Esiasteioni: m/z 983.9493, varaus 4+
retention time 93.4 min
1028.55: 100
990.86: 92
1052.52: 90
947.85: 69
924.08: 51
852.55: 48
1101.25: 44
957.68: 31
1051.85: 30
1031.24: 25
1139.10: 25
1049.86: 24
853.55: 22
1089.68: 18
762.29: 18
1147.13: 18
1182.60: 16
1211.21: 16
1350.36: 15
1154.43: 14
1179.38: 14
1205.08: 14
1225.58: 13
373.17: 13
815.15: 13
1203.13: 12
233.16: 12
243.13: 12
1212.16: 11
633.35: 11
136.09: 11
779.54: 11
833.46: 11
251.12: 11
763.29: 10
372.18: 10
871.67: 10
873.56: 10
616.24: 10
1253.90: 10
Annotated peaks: 779.54 = y6; 1089.68 = y18^2; 1147.13 = y19^2; 1211.21 = y20^2; 924.08 = y23^3; 947.85 = y24^3; 990.86 = y25^3; 1028.55 = y26^3; 1051.85 = y27^3; 1101.25 = y28^3; 1139.10 = y29^3; 1253.90 = b32^3; 243.13 = b2-H2O; 372.18 = b3-H2O; 616.24 = b5-NH3; 833.46 = b7-H2O; 233.16 = a2; 762.29 = b6-H2O or y6-NH3; 136.09 = imm(Y)
ID: EMEENFALEAANYQDTIGRLQDEIQNMKEEM[Oxidation]AR
ID confidence: 60%
Lower-ranked matches: EMEENFALEAANYQDTIGRLQDEIQNM[Oxidation]KEEMAR (30%)
Positional isomers that this scan does not fully resolve.
Protein's organism: Mus musculus

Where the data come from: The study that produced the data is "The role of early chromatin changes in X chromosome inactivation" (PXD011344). Biological source: Mus musculus. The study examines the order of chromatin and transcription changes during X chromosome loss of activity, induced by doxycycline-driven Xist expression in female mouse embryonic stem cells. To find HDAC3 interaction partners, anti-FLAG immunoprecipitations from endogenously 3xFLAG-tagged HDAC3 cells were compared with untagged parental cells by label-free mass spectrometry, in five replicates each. Sample details: strain: TX1072 female embryonic stem cell line or derived clone; material: embryonic stem cell nuclear extract; extract: anti-FLAG immunoprecipitation, on-bead digest. The protease used was trypsin. Instrument: Orbitrap Fusion, HCD. MS2 resolution: low (0.5 m/z tolerance).